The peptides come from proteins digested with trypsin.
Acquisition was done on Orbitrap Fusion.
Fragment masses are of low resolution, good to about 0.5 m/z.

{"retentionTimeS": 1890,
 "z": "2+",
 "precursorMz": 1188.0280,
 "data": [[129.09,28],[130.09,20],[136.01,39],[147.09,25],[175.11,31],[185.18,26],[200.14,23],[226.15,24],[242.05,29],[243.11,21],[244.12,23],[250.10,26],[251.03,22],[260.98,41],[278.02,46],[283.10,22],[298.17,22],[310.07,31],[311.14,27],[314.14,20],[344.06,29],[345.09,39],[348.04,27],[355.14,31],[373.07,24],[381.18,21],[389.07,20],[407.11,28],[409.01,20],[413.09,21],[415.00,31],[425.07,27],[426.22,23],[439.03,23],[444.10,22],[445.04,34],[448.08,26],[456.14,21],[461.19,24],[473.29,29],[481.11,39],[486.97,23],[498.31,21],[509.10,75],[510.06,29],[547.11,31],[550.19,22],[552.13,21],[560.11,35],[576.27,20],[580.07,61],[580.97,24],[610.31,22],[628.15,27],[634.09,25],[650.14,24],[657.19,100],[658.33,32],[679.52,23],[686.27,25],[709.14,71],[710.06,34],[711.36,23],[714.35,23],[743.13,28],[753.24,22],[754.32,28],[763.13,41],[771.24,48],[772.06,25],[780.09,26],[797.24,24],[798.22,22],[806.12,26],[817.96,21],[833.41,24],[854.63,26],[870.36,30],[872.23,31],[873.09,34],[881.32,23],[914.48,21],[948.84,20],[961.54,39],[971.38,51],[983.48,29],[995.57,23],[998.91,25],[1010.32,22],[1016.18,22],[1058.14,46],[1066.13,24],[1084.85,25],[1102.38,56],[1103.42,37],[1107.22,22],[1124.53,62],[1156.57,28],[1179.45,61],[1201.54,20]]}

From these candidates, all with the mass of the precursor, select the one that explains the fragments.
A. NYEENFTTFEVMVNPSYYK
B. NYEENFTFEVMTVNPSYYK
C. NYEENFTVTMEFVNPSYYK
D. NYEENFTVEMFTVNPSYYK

Answer: B
Ion types: b and y; matched: 12 for A, 15 for B, 11 for C and 12 for D.

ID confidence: secure, 99%
Assignments:
- 136.01: imm. Y
- 147.09: y_1
- 250.10: a_2
- 260.98: b_2-NH3
- 278.02: b_2
- 310.07: y_2
- 389.07: b_3-H2O
- 407.11: b_3
- 456.14: y_3-NH3
- 560.11: y_4
- 650.14: b_5
- 657.19: y_5
- 658.33: y_5 isotope
- 753.24: y_6-H2O
- 771.24: y_6
- 772.06: y_6 isotope
- 780.09: b_6-NH3
- 797.24: b_6
- 870.36: y_7
- 971.38: y_8
- 1102.38: y_9
- 1103.42: y_9 isotope
- 1201.54: y_10